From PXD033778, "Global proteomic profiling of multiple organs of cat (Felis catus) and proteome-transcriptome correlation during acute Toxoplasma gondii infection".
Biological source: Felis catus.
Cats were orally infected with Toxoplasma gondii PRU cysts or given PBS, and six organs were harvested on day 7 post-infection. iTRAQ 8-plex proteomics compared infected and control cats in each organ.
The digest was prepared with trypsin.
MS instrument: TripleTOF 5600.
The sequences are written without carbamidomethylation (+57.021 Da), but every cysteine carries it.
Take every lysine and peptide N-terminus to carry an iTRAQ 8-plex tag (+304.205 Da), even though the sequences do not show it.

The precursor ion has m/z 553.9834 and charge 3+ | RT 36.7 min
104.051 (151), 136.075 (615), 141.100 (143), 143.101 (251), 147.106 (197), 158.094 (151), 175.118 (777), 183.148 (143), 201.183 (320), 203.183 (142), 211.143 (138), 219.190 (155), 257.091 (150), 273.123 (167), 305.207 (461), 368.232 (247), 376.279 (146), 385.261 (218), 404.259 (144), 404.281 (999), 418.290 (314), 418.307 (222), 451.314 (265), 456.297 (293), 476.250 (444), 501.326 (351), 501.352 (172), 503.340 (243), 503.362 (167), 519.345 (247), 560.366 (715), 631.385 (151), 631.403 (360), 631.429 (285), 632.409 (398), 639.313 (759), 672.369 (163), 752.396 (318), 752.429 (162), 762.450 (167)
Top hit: LTILDQSEAPIR, probability 0.90
Mods: only the fixed ones; Calculated mass: 1658.9510 Da; Intensity explained: 23%; Cleavages seen: 6 of 11; Organism: Felis catus; Observed mass: 1658.928 Da
Labelled peaks: 158.094 -> y1-NH3+ | 175.118 -> y1+ | 368.232 -> y3-NH3+ | 385.261 -> y3+ | 418.290 -> b1+ | 456.297 -> y4+ | 501.326 -> b2-H2O+ | 519.345 -> b2+ | 672.369 -> y6+